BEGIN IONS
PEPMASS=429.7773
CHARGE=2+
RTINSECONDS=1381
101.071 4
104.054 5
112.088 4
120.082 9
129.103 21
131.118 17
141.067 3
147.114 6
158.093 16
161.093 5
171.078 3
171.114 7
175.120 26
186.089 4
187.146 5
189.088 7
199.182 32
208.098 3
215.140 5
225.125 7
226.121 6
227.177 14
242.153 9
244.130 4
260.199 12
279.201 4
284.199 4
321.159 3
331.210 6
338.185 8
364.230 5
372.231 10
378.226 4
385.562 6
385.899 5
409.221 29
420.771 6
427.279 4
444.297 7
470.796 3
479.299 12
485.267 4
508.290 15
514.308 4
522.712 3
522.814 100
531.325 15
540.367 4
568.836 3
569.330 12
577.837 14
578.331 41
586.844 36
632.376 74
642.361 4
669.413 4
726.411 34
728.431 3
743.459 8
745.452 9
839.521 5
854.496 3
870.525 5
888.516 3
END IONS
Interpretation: LLTSLGVR
Confidence: confident, 99%
Mods: none | Molecular formula: C38H71N11O11 | Error: +7.7 ppm | Matched intensity: 29% | Cleavages seen: 6 of 7 | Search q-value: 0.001 | Order not fixed by the main ion series: G6-V7
Fragment matches:
immonium R-NH3: 112.088
y1-NH3: 158.093
y1: 175.120
a2: 199.182
b2: 227.177
y3: 331.210
y7-H2O++: 364.230
precursor-H2O++: 420.771
y4: 444.297
y5: 531.325
y6: 632.376
y7-NH3: 728.431
y7: 745.452

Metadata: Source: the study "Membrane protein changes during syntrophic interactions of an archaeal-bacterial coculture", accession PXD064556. The study's record names Nitratidesulfovibrio vulgaris str. Hildenborough and Methanococcus maripaludis S2. Recorded for this sample: material: whole cells; medium: CCMA medium, anaerobic, 37 °C; time: stationary phase. Digest: trypsin. Fragmentation by HCD; spectra measured on Orbitrap Exploris 480.